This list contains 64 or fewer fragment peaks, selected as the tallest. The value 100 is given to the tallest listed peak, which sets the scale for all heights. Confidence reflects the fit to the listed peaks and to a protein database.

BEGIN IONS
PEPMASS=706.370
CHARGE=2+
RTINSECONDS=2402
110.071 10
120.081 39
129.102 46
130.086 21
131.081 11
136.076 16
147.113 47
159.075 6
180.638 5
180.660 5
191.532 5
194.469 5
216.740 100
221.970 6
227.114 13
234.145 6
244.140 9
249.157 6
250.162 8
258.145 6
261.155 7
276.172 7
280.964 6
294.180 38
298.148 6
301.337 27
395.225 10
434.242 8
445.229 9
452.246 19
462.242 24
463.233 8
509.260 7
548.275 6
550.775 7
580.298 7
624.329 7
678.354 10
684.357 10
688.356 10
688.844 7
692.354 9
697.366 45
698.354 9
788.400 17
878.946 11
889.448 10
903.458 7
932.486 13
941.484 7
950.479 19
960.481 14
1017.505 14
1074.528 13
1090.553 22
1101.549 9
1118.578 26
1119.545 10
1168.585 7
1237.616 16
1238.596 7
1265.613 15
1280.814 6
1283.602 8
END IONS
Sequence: SRAFPTQTAGTFK (confidence 99%)
Modifications: none
Chemical formula: C63H98N18O19
Calculated monoisotopic mass: 1410.7256 Da
Share of listed intensity explained: 59%
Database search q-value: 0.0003
Protein match: BAR/IMD domain-containing adapter protein 2 (Baiap2, Q8BKX1)
Position in protein: 476-488
Taxon: Mus musculus
Measured neutral mass: 1410.725 Da
Peptide ends: one end was not made by the enzyme
Order not shown by the fragments: S1-R2, A3-F4, P5-Q7
Assigned peaks: 120.081 is immonium F, 129.102 is y1-H2O, 130.086 is y1-NH3, 131.081 is int. GT-CO, 147.113 is y1, 159.075 is int. GT, 227.114 is b2-NH3, 244.140 is b2, 276.172 is y2-H2O, 294.180 is y2, 298.148 is b3-NH3, 395.225 is y3, 434.242 is y4-H2O, 445.229 is b8++, 452.246 is y4, 462.242 is b4, 509.260 is b10++, 550.775 is b11-H2O++, 624.329 is y6, 697.366 is parent-H2O++, 788.400 is b7, 889.448 is b8, 932.486 is y9-H2O, 950.479 is y9, 960.481 is b9, 1017.505 is b10, 1090.553 is a11, 1101.549 is b11-NH3, 1118.578 is b11, 1168.585 is y11, 1265.613 is b12

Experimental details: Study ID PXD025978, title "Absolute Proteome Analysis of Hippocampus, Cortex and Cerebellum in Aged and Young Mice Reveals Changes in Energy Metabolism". In terms of species, the sample is from Mus musculus. The sample: strain: C57BL/10J; extract: SDS lysate, MED FASP LysC and trypsin digest. The sample was digested using trypsin. How were the spectra acquired? On Q Exactive HF, using HCD.